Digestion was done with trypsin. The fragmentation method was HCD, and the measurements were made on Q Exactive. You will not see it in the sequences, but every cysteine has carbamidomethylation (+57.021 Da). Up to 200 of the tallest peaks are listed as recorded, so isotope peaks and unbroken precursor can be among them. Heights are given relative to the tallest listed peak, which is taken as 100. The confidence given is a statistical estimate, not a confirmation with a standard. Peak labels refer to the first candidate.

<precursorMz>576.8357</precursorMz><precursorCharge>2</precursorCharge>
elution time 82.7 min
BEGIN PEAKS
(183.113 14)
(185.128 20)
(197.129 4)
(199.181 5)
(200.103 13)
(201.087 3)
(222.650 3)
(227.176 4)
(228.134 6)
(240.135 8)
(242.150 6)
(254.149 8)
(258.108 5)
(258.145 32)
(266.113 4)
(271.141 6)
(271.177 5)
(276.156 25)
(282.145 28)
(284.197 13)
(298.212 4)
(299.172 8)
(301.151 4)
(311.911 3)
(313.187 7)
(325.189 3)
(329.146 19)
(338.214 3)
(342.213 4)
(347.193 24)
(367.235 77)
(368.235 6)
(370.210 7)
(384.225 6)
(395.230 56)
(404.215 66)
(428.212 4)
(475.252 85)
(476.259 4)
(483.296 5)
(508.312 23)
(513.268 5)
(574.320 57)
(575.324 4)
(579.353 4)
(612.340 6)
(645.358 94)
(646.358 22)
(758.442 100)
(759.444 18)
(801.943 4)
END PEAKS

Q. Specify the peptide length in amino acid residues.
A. The peptide has 12 residues.

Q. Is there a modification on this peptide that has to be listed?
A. Yes, the peptide bears cyclisation to pyroglutamate on the N-terminus.

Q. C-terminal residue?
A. K, that is, lysine.

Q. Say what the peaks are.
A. 276.156 y2 +EK; 347.193 y3 +A; 404.215 y4 +G; 475.252 y5 +A; 574.320 y6 +V; 645.358 y7 +A; 758.442 y8 +L; 282.145 b3 +[Gln->pyro-Glu]-QVA; 395.230 b4 +I; 508.312 b5 +L; 579.353 b6 +A; 258.145 y2-H2O; 183.113 a2; 254.149 a3; 367.235 a4; 185.128 int AI; 199.181 int IL-CO; 200.103 int AGA; 201.087 int AE; 227.176 int IL; 228.134 int VAG; 242.150 int AVA; 258.108 int GAE; 284.197 int VAI; 298.212 int AIL; 299.172 int AVAG; 329.146 int AGAE; 368.235 a4 iso1; 476.259 y5 iso1; 575.324 y6 iso1; 646.358 y7 iso1; 759.444 y8 iso1

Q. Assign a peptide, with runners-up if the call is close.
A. [Gln->pyro-Glu]-QVAILAVAGAEK, confident, 99%

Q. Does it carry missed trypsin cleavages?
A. No site was missed.

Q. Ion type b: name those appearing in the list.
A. b3, b4, b5 and b6.

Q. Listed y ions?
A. y2, y3, y4, y5, y6, y7 and y8.

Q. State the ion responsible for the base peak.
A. The peak at m/z 758.442 belongs to y8, i.e. the last 8 residues (LAVAGAEK), charge 1+.